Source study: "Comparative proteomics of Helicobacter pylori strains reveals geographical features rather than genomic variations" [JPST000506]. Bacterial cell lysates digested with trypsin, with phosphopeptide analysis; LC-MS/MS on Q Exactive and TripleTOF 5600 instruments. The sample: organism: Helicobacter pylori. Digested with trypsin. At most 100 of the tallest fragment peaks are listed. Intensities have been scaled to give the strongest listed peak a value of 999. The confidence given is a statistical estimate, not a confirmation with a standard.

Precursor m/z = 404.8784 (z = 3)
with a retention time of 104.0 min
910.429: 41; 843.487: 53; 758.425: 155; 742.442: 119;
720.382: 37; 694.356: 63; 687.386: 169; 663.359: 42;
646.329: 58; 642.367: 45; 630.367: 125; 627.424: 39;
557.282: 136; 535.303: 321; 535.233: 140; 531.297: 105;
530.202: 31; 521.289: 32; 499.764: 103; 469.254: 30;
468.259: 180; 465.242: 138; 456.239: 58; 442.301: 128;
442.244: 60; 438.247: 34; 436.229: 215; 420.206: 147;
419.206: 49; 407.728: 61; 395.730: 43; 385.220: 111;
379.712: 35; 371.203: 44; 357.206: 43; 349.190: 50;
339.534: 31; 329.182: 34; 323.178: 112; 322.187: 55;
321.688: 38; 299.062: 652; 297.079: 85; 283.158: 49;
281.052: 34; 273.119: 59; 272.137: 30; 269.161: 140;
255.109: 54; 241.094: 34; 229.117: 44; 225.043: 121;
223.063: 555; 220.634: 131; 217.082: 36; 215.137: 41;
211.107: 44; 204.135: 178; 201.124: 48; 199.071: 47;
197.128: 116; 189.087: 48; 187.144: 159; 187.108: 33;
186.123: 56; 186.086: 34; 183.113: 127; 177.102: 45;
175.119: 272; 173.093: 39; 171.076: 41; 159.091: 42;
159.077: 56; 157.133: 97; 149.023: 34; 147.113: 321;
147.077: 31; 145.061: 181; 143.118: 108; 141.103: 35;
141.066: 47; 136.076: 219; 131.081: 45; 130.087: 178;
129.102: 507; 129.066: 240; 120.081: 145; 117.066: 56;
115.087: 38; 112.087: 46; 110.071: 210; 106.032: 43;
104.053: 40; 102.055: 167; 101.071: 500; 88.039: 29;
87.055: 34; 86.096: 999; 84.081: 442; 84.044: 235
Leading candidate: VDRPPIDSEGK
Est. probability: 0.99
Calculated mass: 1211.6146 Da | Error: -1.0 ppm | Explained intensity: 34% | Backbone bonds with an ion: 9 of 10 | Order not fixed by the main ion series: S8-E9
Identified fragments:
84.044 → Imm-E-18
84.081 → Imm-K-17
86.096 → Imm-L/I
88.039 → Imm-D
102.055 → Imm-E
112.087 → Imm-R-17
129.102 → y1-18
130.087 → y1-17
147.113 → y1
177.102 → b3-18(2+)
186.123 → y2-18
187.108 → a2
204.135 → y2
283.158 → b5(2+)
371.203 → b3
420.206 → y4
468.259 → b4
499.764 → y9(2+)
535.233 → y5
557.282 → y10(2+)